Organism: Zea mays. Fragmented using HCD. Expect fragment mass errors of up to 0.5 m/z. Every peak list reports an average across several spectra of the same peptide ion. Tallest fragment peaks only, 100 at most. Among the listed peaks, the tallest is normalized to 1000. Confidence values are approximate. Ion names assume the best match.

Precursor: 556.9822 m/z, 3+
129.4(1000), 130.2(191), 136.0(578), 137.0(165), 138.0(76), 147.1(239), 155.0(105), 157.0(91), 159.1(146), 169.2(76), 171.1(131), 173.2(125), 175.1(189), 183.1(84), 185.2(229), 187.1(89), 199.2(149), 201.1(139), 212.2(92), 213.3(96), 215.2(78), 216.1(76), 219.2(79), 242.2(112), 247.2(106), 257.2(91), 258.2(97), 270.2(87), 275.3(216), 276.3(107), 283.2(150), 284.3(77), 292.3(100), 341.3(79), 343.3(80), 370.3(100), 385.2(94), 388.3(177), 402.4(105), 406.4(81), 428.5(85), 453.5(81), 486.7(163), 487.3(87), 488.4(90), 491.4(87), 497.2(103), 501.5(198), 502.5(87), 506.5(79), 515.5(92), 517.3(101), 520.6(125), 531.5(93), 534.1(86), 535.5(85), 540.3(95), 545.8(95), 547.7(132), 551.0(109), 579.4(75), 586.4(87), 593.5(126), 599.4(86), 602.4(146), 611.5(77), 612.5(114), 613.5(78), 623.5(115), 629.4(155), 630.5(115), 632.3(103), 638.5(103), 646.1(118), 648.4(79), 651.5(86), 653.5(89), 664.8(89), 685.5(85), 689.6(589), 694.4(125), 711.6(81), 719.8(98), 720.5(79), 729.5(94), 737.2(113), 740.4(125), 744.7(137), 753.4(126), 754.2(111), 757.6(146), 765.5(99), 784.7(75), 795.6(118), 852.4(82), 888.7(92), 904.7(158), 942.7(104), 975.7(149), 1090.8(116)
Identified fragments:
y1 147.1
y2 275.3
y3 388.3
y4 501.5
y5 629.4
y6 757.6
y7 904.7
y8 975.7
y8(2+) 488.4
y9 1090.8
y9(2+) 545.8
y10(2+) 602.4
y11(2+) 646.1
y12(2+) 689.6
b2 292.3
b5 579.4
b6 694.4
b7 765.5
y5-18 611.5
y5-17 612.5
imm Y 136.0
y4+i 502.5
Assignment: YKSSLDAFQQILKK
P(correct): 0.99
Calculated mass: 1667.9247 Da; Share of listed intensity explained: 30%; Backbone bonds with an ion: 12 of 13; Order taken from the database: Y1-K2